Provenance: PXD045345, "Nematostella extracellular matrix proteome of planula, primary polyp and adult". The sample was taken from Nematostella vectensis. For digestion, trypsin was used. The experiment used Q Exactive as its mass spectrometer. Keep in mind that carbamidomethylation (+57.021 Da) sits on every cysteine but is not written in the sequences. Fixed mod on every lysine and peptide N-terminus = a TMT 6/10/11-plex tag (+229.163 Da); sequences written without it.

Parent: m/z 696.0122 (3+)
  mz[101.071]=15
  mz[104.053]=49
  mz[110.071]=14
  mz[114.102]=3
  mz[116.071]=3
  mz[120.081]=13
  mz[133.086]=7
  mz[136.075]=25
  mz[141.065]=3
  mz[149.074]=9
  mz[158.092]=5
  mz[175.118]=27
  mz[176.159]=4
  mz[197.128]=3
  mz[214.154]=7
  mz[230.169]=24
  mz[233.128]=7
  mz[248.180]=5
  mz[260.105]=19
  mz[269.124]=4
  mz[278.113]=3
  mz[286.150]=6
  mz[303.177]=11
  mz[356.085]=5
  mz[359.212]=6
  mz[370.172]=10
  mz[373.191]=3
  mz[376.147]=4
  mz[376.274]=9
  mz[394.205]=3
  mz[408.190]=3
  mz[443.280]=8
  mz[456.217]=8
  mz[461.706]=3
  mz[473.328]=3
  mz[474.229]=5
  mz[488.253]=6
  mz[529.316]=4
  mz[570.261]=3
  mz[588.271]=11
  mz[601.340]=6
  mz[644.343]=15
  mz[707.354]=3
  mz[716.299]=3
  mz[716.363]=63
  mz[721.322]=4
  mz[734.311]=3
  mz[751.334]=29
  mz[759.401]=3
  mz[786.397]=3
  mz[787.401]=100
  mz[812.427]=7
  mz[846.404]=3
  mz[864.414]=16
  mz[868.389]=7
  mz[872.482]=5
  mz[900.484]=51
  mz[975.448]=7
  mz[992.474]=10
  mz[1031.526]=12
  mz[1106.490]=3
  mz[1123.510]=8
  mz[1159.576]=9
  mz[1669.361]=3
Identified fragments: 101.071: imm Q; 104.053: imm M; 136.075: imm Y; 158.092: y1-NH3+; 175.118: y1+; 230.169: intact tag; 260.105: MQ internal; 269.124: y4++; 278.113: YN internal; 286.150: y2-NH3+; 303.177: y2+; 359.212: b1+; 373.191: IMQ internal; 488.253: b2+; 601.340: b3+; 716.363: b4+; 759.401: a5+; 787.401: b5+; 900.484: b6+; 1031.526: b7+; 1159.576: b8+
Shortlist:
- EELDAIMQIYNSM[Oxidation]QR, 0.98
PTMs: oxidation on M13; Theoretical neutral mass: 2085.0074 Da; Precursor mass error: +3.5 ppm; Intensity explained: 61%; Bond coverage: 11 of 14; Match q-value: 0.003; Protein: Fibrillar collagen NC1 domain-containing protein (NEMVEDRAFT_v1g240903, A7RV65); Protein positions: 115-129; Organism: Nematostella vectensis; Precursor neutral mass: 2085.015 Da; Order taken from the database: I9-N11, S12-M13